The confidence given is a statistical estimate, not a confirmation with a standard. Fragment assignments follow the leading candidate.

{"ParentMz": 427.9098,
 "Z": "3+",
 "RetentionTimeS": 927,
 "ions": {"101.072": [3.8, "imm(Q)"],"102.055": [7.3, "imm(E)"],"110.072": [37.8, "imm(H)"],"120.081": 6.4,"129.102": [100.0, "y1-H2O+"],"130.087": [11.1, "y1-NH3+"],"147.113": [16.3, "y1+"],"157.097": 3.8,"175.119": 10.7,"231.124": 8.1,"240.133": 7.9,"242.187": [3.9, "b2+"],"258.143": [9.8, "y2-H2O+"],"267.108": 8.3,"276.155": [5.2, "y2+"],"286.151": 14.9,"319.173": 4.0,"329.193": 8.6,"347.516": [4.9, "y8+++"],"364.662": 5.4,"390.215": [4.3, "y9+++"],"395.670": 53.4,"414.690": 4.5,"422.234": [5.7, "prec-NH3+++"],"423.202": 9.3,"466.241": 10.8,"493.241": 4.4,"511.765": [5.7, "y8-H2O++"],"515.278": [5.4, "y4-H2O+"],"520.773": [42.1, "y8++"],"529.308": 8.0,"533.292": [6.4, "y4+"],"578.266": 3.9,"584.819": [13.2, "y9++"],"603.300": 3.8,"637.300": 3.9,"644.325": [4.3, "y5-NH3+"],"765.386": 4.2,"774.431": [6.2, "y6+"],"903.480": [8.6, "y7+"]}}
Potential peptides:
#1 IKHELQEKEK (99%)
PTMs: none | Theoretical neutral mass: 1280.7089 Da | Error: -1.0 ppm | Explained intensity: 62% | Bond coverage: 7 of 9 | Measured neutral mass: 1280.708 Da | Stretches of unproven order: L5-Q6, E7-K8

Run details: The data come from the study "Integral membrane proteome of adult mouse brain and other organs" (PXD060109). The sample was sourced from Mus musculus. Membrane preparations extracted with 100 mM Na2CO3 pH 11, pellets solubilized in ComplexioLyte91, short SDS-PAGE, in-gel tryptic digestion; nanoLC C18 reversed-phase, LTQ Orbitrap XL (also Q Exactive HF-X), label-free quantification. The sample: genotype: wild type; material: intestine; extract: integral membrane fraction (carbonate-extracted); time: adult. The peptides come from proteins digested with trypsin.